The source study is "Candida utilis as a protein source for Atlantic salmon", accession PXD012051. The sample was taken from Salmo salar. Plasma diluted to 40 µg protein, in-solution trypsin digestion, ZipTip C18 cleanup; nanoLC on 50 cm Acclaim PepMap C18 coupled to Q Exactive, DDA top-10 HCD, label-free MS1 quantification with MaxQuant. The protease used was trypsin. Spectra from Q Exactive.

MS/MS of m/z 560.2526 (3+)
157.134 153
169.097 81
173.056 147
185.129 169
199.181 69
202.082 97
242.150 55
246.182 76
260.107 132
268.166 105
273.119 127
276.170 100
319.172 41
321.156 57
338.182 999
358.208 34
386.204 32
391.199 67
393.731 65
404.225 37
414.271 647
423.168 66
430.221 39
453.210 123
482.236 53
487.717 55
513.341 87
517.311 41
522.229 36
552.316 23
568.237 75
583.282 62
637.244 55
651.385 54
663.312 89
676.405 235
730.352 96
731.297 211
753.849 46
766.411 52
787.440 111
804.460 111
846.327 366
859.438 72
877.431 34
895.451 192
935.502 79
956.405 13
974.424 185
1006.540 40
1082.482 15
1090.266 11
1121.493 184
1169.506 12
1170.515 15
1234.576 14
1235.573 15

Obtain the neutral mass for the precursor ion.
The m/z less the proton mass (1.00728), all multiplied by 3, is 1677.736 Da.

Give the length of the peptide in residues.
15 residues in total.

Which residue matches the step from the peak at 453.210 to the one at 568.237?
The gap amounts to 115.027; the matching residue is aspartate (D) at residue mass 115.027.

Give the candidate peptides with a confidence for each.
GDSGGALFKDYDDYR
Probability correct: 90%

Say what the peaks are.
338.182: y2, 453.210: y3, 568.237: y4, 731.297: y5, 846.327: y6, 974.424: y7, 487.717: y7^2, 1121.493: y8, 1234.576: y9, 753.849: y13^2, 173.056: b2, 321.156: y2-NH3, 956.405: y7-H2O, 202.082: internal SGG, 242.150: internal GAL, 273.119: internal SGGA, 391.199: internal FKD, 1235.573: y9+i